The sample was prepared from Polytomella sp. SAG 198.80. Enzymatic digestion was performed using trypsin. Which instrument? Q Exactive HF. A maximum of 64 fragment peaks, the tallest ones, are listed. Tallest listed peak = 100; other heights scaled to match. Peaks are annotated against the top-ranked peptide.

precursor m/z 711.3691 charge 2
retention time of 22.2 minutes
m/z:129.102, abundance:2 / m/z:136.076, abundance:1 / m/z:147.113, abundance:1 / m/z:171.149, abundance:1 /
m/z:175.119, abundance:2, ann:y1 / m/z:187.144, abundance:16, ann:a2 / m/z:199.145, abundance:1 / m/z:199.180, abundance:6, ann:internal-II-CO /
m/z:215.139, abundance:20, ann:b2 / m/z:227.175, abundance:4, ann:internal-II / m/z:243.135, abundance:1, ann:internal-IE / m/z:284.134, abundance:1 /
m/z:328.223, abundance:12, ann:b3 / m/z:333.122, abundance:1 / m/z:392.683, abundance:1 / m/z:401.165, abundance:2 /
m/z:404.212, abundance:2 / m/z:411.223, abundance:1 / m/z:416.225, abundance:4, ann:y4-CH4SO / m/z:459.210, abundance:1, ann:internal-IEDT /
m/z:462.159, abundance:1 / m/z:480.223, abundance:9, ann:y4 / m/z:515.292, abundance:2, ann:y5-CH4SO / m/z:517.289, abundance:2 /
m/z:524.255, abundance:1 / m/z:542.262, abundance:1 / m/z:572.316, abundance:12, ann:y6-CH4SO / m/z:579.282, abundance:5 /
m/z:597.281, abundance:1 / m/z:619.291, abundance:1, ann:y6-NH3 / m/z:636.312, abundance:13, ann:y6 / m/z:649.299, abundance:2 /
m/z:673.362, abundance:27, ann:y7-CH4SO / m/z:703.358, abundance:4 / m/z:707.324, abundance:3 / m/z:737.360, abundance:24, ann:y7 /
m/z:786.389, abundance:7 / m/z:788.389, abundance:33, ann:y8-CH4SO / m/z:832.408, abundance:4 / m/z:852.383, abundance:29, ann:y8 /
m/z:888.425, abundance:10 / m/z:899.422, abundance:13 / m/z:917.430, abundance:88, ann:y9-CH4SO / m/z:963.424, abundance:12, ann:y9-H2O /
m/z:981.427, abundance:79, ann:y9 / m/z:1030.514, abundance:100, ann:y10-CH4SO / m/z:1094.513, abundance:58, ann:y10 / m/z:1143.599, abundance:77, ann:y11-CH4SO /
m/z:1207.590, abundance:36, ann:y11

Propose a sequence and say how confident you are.
TIIIEDTGVGM[Oxidation]TR
P(correct): 0.99

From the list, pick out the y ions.
y1, y4, y6, y7, y8, y9, y10 and y11.

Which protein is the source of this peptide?
Histidine kinase/HSP90-like ATPase domain-containing protein (PPAR00522_LOCUS21960, A0A7S0VLQ9, Polytomella parva), residues 167 to 179 (not unique: other genes encoding it, 1).

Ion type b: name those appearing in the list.
b2 and b3.